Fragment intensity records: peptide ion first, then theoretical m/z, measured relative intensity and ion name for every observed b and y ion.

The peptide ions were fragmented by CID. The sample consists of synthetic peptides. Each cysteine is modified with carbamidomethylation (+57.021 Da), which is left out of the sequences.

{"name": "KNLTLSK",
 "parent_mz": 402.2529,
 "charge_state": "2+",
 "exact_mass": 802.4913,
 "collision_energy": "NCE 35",
 "mzs": [147.113, 234.145, 347.229, 448.277, 561.361, 570.361, 657.393, 675.404],
 "intensities": [0.047, 0.093, 0.047, 0.093, 0.209, 0.070, 0.140, 1.000],
 "annotation": ["y1", "y2", "y3", "y4", "y5", "b5", "b6", "y6"]}

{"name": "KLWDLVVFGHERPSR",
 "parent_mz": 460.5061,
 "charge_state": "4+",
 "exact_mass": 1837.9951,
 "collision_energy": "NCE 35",
 "mzs": [175.119, 261.140, 322.677, 328.692, 329.170, 359.204, 362.193, 378.226, 391.207, 395.216, 419.718, 428.266, 432.911, 442.240, 493.252, 494.273, 515.305, 526.624, 529.805, 533.279, 542.786, 543.293, 570.974, 592.320, 648.862, 656.377, 706.376, 755.445, 854.513, 855.957],
 "intensities": [0.010, 0.010, 0.020, 0.010, 0.110, 0.020, 0.290, 0.040, 0.040, 0.090, 0.350, 0.040, 0.030, 0.080, 1.000, 0.140, 0.010, 0.020, 0.020, 0.040, 0.830, 0.730, 0.130, 0.100, 0.010, 0.320, 0.030, 0.230, 0.050, 0.020],
 "annotation": ["y1", "y6³⁺", "y5²⁺", "b5²⁺", "y8³⁺", "y3", "y9³⁺", "b6²⁺", "y6²⁺", "y10³⁺", "y7²⁺", "b3", "y11³⁺", "b11³⁺", "y8²⁺", "b12³⁺", "y4", "b13³⁺", "b9²⁺", "y13³⁺", "y9²⁺", "b4", "y14³⁺", "y10²⁺", "y11²⁺", "b5", "y12²⁺", "b6", "b7", "y14²⁺"]}

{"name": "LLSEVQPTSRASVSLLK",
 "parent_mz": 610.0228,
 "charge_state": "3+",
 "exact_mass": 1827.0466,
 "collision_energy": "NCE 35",
 "mzs": [227.175, 542.318, 579.846, 643.875, 670.377, 693.409, 757.930, 801.446, 857.989],
 "intensities": [0.050, 0.010, 0.090, 0.120, 0.010, 0.060, 0.060, 1.000, 0.030],
 "annotation": ["b2", "b5", "y11²⁺", "y12²⁺", "b6", "y13²⁺", "y14²⁺", "y15²⁺", "y16²⁺"]}

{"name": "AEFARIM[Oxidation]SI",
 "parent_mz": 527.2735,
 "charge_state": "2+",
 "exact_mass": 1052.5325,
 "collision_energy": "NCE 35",
 "mzs": [201.087, 219.134, 348.155, 366.169, 418.210, 419.193, 427.234, 461.726, 479.253, 491.755, 575.294, 635.354, 688.378, 706.392, 835.413, 853.460, 922.445],
 "intensities": [0.400, 0.480, 0.250, 0.200, 0.340, 0.150, 1.000, 0.890, 0.260, 0.050, 0.310, 0.280, 0.360, 0.360, 0.950, 0.890, 0.120],
 "annotation": ["b2", "y2", "b3", "y3", "b7²⁺", "b4", "y7²⁺", "b8²⁺", "y4", "y8²⁺", "b5", "y5", "b6", "y6", "b7", "y7", "b8"]}

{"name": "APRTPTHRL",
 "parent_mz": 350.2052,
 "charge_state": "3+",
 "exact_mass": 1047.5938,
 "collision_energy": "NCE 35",
 "mzs": [213.135, 213.627, 262.153, 288.203, 312.185, 381.206, 425.262, 426.246, 440.759, 459.257, 489.286, 526.310, 624.346],
 "intensities": [0.127, 0.036, 0.091, 0.073, 0.545, 0.018, 0.436, 0.182, 0.200, 0.073, 1.000, 0.091, 0.018],
 "annotation": ["y3²⁺", "b4²⁺", "b5²⁺", "y2", "y5²⁺", "b7²⁺", "y3", "b4", "y7²⁺", "b8²⁺", "y8²⁺", "y4", "b6"]}

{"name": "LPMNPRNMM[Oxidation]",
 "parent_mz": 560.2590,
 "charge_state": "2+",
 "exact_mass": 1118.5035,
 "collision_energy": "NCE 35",
 "mzs": [166.053, 211.144, 297.094, 342.185, 411.137, 412.216, 455.191, 456.228, 477.736, 503.717, 664.291, 709.381, 778.333, 823.424, 909.374, 954.465, 1006.427],
 "intensities": [0.020, 0.040, 0.020, 0.020, 0.040, 0.020, 0.040, 0.120, 0.060, 1.000, 0.420, 0.020, 0.250, 0.020, 0.190, 0.070, 0.030],
 "annotation": ["y1", "b2", "y2", "b3", "y3", "b7²⁺", "y7²⁺", "b4", "b8²⁺", "y8²⁺", "y5", "b6", "y6", "b7", "y7", "b8", "y8"]}

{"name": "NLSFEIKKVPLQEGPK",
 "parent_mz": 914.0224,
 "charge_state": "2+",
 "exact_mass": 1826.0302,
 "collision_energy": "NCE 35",
 "mzs": [301.187, 430.230, 558.288, 562.345, 591.277, 618.887, 671.372, 683.409, 699.411, 704.361, 756.943, 763.932, 768.425, 792.443, 800.459, 832.456, 840.970, 857.001, 867.493, 960.551, 995.588, 1059.620, 1123.683, 1236.767, 1269.757, 1365.810, 1397.815, 1512.878, 1526.858, 1583.879, 1599.911],
 "intensities": [0.060, 0.040, 0.030, 0.020, 0.110, 0.030, 0.040, 0.030, 0.020, 0.100, 0.120, 0.020, 1.000, 0.070, 0.250, 0.070, 0.070, 0.090, 0.530, 0.210, 0.580, 0.440, 0.390, 0.220, 0.030, 0.070, 0.040, 0.030, 0.110, 0.030, 0.030],
 "annotation": ["y3", "y4", "y5", "y10²⁺", "b5", "y11²⁺", "y6", "y12²⁺", "b12²⁺", "b6", "y13²⁺", "b13²⁺", "y7", "b14²⁺", "y14²⁺", "b7", "b15²⁺", "y15²⁺", "y8", "b8", "y9", "b9", "y10", "y11", "b11", "y12", "b12", "y13", "b13", "b14", "y14"]}

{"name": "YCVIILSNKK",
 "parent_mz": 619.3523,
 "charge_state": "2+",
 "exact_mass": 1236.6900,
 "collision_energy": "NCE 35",
 "mzs": [275.208, 324.101, 389.251, 423.170, 457.805, 476.283, 536.254, 537.821, 546.299, 589.367, 649.338, 702.451, 762.422, 815.535, 849.454, 914.603, 963.497, 1074.634, 1091.592],
 "intensities": [0.020, 0.410, 0.060, 0.400, 0.050, 0.330, 0.220, 0.200, 0.010, 0.450, 0.140, 0.630, 0.100, 0.900, 0.020, 1.000, 0.030, 0.040, 0.040],
 "annotation": ["y2", "b2", "y3", "b3", "y8²⁺", "y4", "b4", "y9²⁺", "b9²⁺", "y5", "b5", "y6", "b6", "y7", "b7", "y8", "b8", "y9", "b9"]}

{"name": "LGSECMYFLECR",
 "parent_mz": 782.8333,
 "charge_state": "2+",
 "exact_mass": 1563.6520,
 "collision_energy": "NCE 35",
 "mzs": [258.145, 335.150, 387.187, 464.192, 547.218, 577.276, 589.743, 654.265, 678.259, 697.781, 724.345, 726.291, 841.322, 887.408, 988.390, 1018.448, 1101.474, 1178.479, 1230.517, 1307.522, 1390.548, 1394.554, 1451.575],
 "intensities": [0.020, 0.330, 0.050, 0.520, 0.070, 0.670, 0.110, 0.070, 0.110, 0.080, 1.000, 0.090, 0.150, 0.820, 0.170, 0.460, 0.170, 0.510, 0.130, 0.050, 0.040, 0.030, 0.020],
 "annotation": ["b3", "y2", "b4", "y3", "b5", "y4", "y8²⁺", "y9²⁺", "b6", "y10²⁺", "y5", "y11²⁺", "b7", "y6", "b8", "y7", "b9", "y8", "b10", "y9", "b11", "y10", "y11"]}

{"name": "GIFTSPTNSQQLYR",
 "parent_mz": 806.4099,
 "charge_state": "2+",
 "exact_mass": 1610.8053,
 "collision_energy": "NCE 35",
 "mzs": [318.181, 338.182, 419.229, 451.266, 506.261, 553.783, 579.325, 597.299, 647.823, 704.361, 707.383, 721.357, 794.416, 905.436, 908.458, 1009.506, 1033.495, 1106.559, 1161.553, 1193.591, 1274.638, 1294.639, 1437.701],
 "intensities": [0.040, 0.060, 0.050, 0.060, 0.080, 0.170, 0.070, 0.090, 0.100, 0.020, 0.050, 0.380, 0.080, 0.010, 0.060, 0.030, 0.020, 1.000, 0.030, 0.220, 0.040, 0.080, 0.040],
 "annotation": ["b3", "y2", "b4", "y3", "b5", "y9²⁺", "y4", "y10²⁺", "y11²⁺", "b7", "y5", "y12²⁺", "y6", "b9", "y7", "y8", "b10", "y9", "b11", "y10", "b12", "y11", "b13"]}

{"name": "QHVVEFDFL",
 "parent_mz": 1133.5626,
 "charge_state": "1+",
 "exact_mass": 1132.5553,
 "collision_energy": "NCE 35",
 "mzs": [365.193, 464.262, 541.266, 593.304, 670.308, 740.373, 769.377, 855.400, 868.445, 1002.468, 1005.504],
 "intensities": [0.045, 0.045, 0.045, 0.136, 0.136, 0.227, 0.212, 0.242, 0.091, 1.000, 0.030],
 "annotation": ["b3", "b4", "y4", "b5", "y5", "b6", "y6", "b7", "y7", "b8", "y8"]}